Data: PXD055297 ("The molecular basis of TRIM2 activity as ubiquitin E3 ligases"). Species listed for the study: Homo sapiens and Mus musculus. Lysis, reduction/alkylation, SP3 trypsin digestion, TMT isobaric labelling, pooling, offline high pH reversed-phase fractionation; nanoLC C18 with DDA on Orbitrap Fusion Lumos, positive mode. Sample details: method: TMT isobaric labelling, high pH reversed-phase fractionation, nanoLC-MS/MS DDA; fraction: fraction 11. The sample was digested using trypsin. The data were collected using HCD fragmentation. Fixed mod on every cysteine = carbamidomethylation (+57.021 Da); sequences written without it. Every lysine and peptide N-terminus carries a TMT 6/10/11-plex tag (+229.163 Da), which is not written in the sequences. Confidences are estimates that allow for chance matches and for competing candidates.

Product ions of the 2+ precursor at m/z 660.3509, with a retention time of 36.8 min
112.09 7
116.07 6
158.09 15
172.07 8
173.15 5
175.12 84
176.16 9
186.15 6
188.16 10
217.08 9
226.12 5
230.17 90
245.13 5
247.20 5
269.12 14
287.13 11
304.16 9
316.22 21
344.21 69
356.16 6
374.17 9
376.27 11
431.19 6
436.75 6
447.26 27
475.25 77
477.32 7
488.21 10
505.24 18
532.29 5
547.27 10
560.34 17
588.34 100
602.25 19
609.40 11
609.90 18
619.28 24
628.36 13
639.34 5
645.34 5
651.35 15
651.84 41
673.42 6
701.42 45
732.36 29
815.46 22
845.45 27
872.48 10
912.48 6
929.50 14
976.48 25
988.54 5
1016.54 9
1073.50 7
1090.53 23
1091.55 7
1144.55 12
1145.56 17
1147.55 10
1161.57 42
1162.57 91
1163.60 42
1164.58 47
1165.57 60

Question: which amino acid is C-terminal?
Arginine, written R.

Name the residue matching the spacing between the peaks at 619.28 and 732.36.
Observed 113.08, residue mass 113.08, matched to leucine or isoleucine (L/I).

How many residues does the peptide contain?
It contains 10 residues.

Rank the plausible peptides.
NMLINGGSER (confidence 0.99)

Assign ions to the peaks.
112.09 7 imm(R-NH3)
116.07 6 ?
158.09 15 y1-NH3+
172.07 8 internal NG
173.15 5 ?
175.12 84 y1+
176.16 9 ?
186.15 6 ?
188.16 10 ?
217.08 9 internal SE
226.12 5 ?
230.17 90 tag ion
245.13 5 internal ML
247.20 5 ?
269.12 14 ?
287.13 11 y2-NH3+
304.16 9 y2+
316.22 21 a1+
344.21 69 b1+
356.16 6 ?
374.17 9 y3-NH3+
376.27 11 ?
431.19 6 ?
436.75 6 ?
447.26 27 a2+
475.25 77 b2+
477.32 7 ?
488.21 10 y5-NH3+
505.24 18 y5+
532.29 5 ?
547.27 10 ?
560.34 17 a3+
588.34 100 b3+
602.25 19 y6-NH3+
609.40 11 ?
609.90 18 ?
619.28 24 y6+
628.36 13 ?
639.34 5 ?
645.34 5 ?
651.35 15 p-H2O++
651.84 41 p-NH3++
673.42 6 a4+
701.42 45 b4+
732.36 29 y7+
815.46 22 b5+
845.45 27 y8+
872.48 10 b6+
912.48 6 b7-NH3+
929.50 14 b7+
976.48 25 y9+
988.54 5 a8+
1016.54 9 b8+
1073.50 7 ?
1090.53 23 ?
1091.55 7 ?
1144.55 12 ?
1145.56 17 ?
1147.55 10 ?
1161.57 42 ?
1162.57 91 ?
1163.60 42 ?
1164.58 47 ?
1165.57 60 ?

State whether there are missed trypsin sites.
None present.